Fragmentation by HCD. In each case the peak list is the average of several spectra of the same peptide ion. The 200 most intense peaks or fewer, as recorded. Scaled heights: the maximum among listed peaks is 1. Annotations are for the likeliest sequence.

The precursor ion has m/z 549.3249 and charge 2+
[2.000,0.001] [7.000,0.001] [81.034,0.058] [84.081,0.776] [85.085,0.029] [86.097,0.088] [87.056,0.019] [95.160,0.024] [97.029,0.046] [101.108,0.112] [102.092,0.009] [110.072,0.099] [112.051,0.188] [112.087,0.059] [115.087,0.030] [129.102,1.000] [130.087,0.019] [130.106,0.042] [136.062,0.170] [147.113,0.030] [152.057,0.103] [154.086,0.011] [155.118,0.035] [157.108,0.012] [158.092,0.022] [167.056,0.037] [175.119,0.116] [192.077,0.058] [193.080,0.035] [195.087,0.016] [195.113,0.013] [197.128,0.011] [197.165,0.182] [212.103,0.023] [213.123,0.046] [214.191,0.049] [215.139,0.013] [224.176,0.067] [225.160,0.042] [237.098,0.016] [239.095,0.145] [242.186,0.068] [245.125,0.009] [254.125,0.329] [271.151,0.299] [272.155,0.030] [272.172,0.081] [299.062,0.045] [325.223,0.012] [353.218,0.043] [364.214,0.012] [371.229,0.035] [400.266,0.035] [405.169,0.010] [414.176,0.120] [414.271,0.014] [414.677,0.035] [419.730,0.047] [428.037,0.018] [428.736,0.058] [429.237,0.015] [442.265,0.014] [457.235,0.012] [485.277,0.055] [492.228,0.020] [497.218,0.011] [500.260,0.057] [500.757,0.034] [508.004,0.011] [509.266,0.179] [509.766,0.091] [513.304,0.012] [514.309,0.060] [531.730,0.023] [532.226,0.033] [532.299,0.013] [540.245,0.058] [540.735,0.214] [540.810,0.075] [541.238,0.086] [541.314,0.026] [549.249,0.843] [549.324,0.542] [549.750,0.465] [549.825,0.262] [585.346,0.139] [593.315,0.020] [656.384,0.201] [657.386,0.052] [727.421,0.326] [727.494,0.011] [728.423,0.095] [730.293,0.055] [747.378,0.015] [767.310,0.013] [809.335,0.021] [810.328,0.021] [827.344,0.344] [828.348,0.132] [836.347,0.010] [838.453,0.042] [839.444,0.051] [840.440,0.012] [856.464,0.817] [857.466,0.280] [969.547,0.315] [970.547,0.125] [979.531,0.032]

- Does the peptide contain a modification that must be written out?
  Modifications to report: none.

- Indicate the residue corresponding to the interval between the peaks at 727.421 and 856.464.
  Gap: 129.043 | Match: glutamate (E) | Residue mass: 129.043

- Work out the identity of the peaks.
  {"175.119": "y1", "272.172": "y2", "400.266": "y3", "514.309": "y4", "585.346": "y5", "656.384": "y6", "727.421": "y7", "364.214": "y7^2", "856.464": "y8", "428.736": "y8^2", "969.547": "y9", "485.277": "y9^2", "242.186": "b2", "371.229": "b3", "442.265": "b4", "513.304": "b5", "157.108": "y1-18", "158.092": "y1-17", "838.453": "y8-18", "839.444": "y8-17", "419.730": "y8-18^2", "224.176": "b2-18", "225.160": "b2-17", "353.218": "b3-18", "101.108": "a1", "214.191": "a2", "414.271": "a4", "540.810": "precursor-17^2", "549.324": "precursor^2", "84.081": "immonium K-17", "86.097": "immonium L/I", "87.056": "immonium N", "112.087": "immonium R-17", "85.085": "immonium K-17 isotope", "429.237": "y8^2 isotope", "541.314": "precursor-17^2 isotope", "549.825": "precursor^2 isotope", "657.386": "y6 isotope", "728.423": "y7 isotope", "840.440": "y8-17 isotope", "857.466": "y8 isotope", "970.547": "y9 isotope"}

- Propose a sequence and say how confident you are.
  {"KIEAAANKPR": "very high"}

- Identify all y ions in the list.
  y1, y2, y3, y4, y5, y6, y7, y8 and y9.

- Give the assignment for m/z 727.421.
  That peak, m/z 727.421, is y7: the last 7 residues (AAANKPR), charge 1+.

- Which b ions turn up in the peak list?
  b2, b3, b4 and b5.